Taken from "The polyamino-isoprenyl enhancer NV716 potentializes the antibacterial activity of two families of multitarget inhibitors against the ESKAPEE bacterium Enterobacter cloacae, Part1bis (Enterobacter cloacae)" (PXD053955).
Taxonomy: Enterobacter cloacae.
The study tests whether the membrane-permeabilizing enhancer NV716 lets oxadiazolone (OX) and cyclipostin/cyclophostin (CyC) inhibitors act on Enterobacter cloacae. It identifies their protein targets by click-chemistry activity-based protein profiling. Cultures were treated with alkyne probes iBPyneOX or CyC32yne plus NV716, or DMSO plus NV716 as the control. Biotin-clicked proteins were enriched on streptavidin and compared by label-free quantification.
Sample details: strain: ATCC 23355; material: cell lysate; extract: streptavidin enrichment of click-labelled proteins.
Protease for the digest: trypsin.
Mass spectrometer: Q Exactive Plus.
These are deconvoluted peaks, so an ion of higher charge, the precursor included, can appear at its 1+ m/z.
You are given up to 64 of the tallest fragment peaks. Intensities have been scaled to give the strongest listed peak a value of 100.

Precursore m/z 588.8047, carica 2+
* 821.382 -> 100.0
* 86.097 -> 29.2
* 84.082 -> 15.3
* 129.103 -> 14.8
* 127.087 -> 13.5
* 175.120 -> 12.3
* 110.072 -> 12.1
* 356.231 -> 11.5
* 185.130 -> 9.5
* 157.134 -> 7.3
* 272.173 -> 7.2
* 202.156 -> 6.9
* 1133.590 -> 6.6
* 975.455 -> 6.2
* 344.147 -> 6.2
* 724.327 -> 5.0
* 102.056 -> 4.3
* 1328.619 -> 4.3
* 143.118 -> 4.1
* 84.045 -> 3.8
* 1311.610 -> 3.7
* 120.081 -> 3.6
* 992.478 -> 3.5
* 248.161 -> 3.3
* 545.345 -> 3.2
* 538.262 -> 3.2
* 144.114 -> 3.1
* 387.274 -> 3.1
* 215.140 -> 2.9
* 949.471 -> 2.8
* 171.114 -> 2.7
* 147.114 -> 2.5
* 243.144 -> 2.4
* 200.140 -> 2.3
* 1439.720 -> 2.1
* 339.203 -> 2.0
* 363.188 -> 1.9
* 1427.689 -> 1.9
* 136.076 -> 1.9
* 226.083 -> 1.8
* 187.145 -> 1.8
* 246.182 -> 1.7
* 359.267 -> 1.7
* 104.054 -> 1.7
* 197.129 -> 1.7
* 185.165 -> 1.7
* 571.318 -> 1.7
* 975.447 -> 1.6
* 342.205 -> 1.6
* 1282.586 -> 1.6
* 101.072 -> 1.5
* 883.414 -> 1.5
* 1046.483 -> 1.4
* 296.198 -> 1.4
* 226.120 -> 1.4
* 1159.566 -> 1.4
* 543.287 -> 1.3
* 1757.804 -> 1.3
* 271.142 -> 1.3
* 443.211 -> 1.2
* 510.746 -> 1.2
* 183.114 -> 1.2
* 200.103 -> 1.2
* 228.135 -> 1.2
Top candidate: IAK[+43.0058]PGEFSER 90%
Mods: carbamylation on K3
Chemical formula: C51H81N15O17
Theoretical neutral mass: 1175.5935 Da
Error: +1.2 ppm
Explained intensity: 56%
Order not fixed by the main ion series: I1-A2, G5-E6, F7-E9
Matched peaks: 84.05 -> E-H2O immonium, 86.10 -> L/I immonium, 102.06 -> E immonium, 120.08 -> F immonium, 157.13 -> a2, 175.12 -> y1, 185.13 -> b2, 243.14 -> int AK[+43.0058], 339.20 -> b3-NH3, 356.23 -> b3, 538.26 -> y4, 724.33 -> y6, 821.38 -> y7, 975.46 -> y8-NH3, 992.48 -> y8, 1046.48 -> y9-NH3